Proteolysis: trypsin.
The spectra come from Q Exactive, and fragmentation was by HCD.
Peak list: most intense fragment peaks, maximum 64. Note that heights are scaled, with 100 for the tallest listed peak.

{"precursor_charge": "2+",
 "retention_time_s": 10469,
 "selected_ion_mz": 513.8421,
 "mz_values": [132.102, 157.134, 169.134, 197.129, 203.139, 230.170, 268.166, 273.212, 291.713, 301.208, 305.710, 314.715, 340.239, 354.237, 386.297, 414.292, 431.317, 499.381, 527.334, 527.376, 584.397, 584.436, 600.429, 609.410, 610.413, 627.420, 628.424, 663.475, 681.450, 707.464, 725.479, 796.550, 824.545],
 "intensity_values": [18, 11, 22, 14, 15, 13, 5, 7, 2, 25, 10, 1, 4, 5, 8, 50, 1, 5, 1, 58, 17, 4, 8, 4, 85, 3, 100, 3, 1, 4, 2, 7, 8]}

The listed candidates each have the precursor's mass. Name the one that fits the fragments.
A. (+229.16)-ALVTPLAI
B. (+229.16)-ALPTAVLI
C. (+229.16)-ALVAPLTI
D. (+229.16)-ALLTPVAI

Option D. Count of matched b and y ions: 5 for A, 3 for B, 5 for C and 8 for D.

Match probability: 0.90
Also possible: (+229.16)-ALLTPVAL, 0.05
Ion assignments, assuming the first: y1 132.102 | y2 203.139 | b1 301.208 | b2 414.292 | b3 527.376 | b4 628.424 | b5 725.479 | b6 824.545 | b4-H2O 610.413 | b5-H2O 707.464 | a1 273.212 | a2 386.297 | a3 499.381 | a4 600.429 | a6 796.550 | int PV-CO 169.134 | int PV 197.129 | int PVA 268.166 | whole tag 230.170